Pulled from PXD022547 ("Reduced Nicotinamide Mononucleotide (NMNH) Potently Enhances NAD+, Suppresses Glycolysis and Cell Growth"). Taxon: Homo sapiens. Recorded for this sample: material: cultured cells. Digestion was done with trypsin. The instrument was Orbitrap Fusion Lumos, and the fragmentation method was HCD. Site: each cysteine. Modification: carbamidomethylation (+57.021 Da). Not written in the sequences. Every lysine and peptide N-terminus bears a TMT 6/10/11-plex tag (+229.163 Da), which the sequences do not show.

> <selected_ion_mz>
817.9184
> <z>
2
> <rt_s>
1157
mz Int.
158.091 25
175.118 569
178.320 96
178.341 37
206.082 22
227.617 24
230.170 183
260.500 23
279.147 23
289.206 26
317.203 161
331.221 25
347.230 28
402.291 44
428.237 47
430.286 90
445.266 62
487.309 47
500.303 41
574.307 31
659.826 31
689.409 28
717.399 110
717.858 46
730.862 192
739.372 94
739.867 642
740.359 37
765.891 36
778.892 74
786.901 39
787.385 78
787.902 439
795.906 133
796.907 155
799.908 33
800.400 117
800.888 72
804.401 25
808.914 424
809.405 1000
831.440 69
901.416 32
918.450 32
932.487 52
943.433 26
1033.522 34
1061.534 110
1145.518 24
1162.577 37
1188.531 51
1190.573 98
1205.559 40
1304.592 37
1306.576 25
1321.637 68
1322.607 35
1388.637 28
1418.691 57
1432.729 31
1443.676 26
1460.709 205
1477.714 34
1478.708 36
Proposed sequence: SIGTENTEENRR
Chance of being right: 0.99
Molecular formula: C62[13C]4H112N21[15N]O26 | Monoisotopic mass: 1633.8223 Da | Precursor mass error: -0.0 ppm | From protein: Fructose-bisphosphate aldolase A (ALDOA, P04075) | Residues: 46-57 | Species: Homo sapiens | Residues the ladder does not order: T4-E5
What each peak is:
158.09	y1-NH3
175.12	y1
230.17	intact tag
289.21	a1
317.20	b1
331.22	y2
402.29	a2
428.24	y3-NH3
430.29	b2
445.27	y3
487.31	b3
574.31	y4
659.83	y11²⁺
689.41	a5
717.40	b5
730.86	b11²⁺
804.40	y6
808.91	parent-H2O²⁺
809.41	parent-NH3²⁺
831.44	b6
901.42	y7-NH3
918.45	y7
932.49	b7
1061.53	b8
1162.58	a9
1188.53	y10-NH3
1190.57	b9
1205.56	y10
1432.73	a11
1443.68	b11-NH3
1460.71	b11